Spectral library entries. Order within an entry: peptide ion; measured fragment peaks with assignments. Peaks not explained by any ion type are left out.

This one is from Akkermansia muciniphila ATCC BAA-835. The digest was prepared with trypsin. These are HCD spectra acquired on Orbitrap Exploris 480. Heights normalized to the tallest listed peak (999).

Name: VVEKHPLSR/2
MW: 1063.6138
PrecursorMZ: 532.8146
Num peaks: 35
110.0713 48 imm H
158.0928 27 y1-NH3
171.1490 405 a2
175.1191 118 y1
199.1441 243 b2
201.1224 18 int. LS
229.1191 15 int. VE
240.1342 263 int. EK-H2O
258.1446 74 int. EK
262.1516 25 y2
266.1612 18 int. KH
305.1762 144 y5^2
328.1857 55 b3
357.2136 17 int. VEK
369.2239 99 y6^2
375.2355 28 y3
424.7393 121 y7-H2O^2
433.7461 245 y7^2
455.2633 32 y4-NH3
456.2801 41 b4
472.2877 999 y4
483.2795 294 y8^2
523.8060 48 p-H2O^2
524.2963 28 p-NH3^2
565.3430 39 a5
575.3286 276 b5-H2O
591.3336 27 y5-H2O
592.3241 24 y5-NH3
593.3433 30 b5
609.3463 793 y5
737.4416 261 y6
848.4775 36 y7-H2O
866.4844 628 y7
890.5165 24 b8
965.5505 40 y8
Probability: 99%

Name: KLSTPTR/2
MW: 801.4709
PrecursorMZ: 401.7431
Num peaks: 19
101.1074 45 a1
112.0860 11 imm R-NH3
158.0921 31 y1-NH3
175.1188 129 y1
214.1914 17 a2
224.1755 28 b2-H2O
225.1592 32 b2-NH3
242.1866 36 b2
329.2150 13 b3
356.1915 55 y3-NH3
373.2194 85 y3
392.7365 73 p-H2O^2
393.2298 121 p-NH3^2
457.2396 11 y4-NH3
474.2664 108 y4
543.2883 37 y5-H2O
561.2988 999 y5
656.3666 55 y6-H2O
674.3832 675 y6
Probability: 99%

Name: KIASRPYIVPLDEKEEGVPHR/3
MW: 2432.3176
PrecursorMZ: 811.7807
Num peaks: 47
175.1188 269 y1
326.1718 135 int. PLD
408.7364 64 b7^2
409.2306 774 y3
455.2145 126 int. PLDE
465.2834 195 b8^2
476.2545 222 y8^2
508.2991 56 y4
514.8155 423 b9^2
531.7696 157 y9-H2O^2
540.7753 322 y9^2
556.3561 103 b5
563.3421 150 b10^2
565.3201 471 y5
583.3073 116 int. PLDEK
598.2881 110 y10^2
677.4039 123 b12^2
694.3615 511 y6
703.3569 783 y12^2
741.9183 101 b13^2
752.8903 54 y13^2
753.3944 69 y13^2 M+1
800.4335 61 y14-H2O^2
805.7748 191 p-H2O^3
805.9627 72 b14^2
823.4059 786 y7
861.4822 74 b15-H2O^2
861.9858 93 b15-H2O^2 M+1
870.4904 180 b15^2
901.5572 83 a8
929.5579 261 b8
935.0059 173 b16^2
951.4950 191 y8
1000.6335 207 a9
1013.0557 205 b18^2
1013.5574 296 b18^2 M+1
1028.6254 999 b9
1080.5446 152 y9
1096.5824 272 y19^2
1153.1260 101 y20^2
1153.6235 170 y20^2 M+1
1195.5697 232 y10
1238.7650 94 b11
1308.6530 78 y11
1353.7882 319 b12
1405.7083 420 y12
1482.8379 114 b13
Probability: 99%